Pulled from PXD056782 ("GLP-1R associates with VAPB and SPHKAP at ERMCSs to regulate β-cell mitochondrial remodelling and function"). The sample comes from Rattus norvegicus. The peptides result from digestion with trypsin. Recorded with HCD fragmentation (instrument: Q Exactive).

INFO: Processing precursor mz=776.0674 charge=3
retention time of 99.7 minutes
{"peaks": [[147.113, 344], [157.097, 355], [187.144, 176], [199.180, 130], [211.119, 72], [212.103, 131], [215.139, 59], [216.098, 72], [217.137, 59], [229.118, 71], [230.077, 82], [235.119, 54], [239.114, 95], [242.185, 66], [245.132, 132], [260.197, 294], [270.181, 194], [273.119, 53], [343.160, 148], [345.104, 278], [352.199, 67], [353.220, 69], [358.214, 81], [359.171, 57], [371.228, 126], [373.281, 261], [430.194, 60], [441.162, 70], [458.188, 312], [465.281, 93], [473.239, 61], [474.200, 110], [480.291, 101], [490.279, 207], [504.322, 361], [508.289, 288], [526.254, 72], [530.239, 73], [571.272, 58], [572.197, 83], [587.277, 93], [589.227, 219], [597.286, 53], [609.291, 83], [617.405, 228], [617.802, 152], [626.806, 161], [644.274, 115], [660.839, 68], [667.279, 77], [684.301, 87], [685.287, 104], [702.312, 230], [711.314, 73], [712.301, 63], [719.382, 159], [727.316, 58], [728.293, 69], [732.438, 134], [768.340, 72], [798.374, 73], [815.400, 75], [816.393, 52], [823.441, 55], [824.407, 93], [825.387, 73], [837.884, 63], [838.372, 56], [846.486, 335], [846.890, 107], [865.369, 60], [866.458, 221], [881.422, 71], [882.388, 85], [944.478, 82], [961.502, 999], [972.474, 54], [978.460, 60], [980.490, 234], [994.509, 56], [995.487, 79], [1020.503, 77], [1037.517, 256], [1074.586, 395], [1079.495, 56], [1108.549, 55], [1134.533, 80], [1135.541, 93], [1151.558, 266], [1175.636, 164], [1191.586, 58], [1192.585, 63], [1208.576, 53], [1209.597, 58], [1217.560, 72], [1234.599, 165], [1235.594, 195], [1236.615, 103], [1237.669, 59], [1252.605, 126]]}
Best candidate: [+43.0058]-IITHPNFNGNTLDNDIMLIK
Estimated confidence: 0.85
Next best: something else (confidence 0.15)
Molecular formula: C102H164N28O32S
Monoisotopic mass: 2325.1787 Da
Precursor mass error: +0.7 ppm
Backbone bonds with an ion: 17 of 19
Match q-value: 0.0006
Neutral mass: 2325.180 Da
Peak assignments:
ion	m/z
y1	147.113
b1	157.097
y3^2	187.144
int TH-CO	211.119
int PN	212.103
int IT	215.139
int NT	216.098
int IM-CO	217.137
int LD	229.118
int DN	230.077
int HP	235.119
int TH	239.114
a2	242.185
int IM	245.132
y2	260.197
b2	270.181
int GNT	273.119
int LDN	343.160
int DND	345.104
int ITH	352.199
b3-H2O	353.220
int IML	358.214
int PNF	359.171
b3	371.228
y3	373.281
int LDND	458.188
int DIML	473.239
int NDIM	474.200
a4	480.291
b4-H2O	490.279
y4	504.322
b4	508.289
int PNFNG	530.239
y5	617.405
b11-H2O^2	617.802
b11^2	626.806
int PNFNGN	644.274
b6	719.382
y6	732.438
b15-NH3^2	846.890
b7	866.458
y8-NH3	944.478
y8	961.502
b8	980.490
b9	1037.517
y9	1074.586
b10-NH3	1134.533
b10-NH3 M+1	1135.541
b10	1151.558
y10	1175.636
b11-H2O	1234.599
b11-H2O M+1	1235.594
b11	1252.605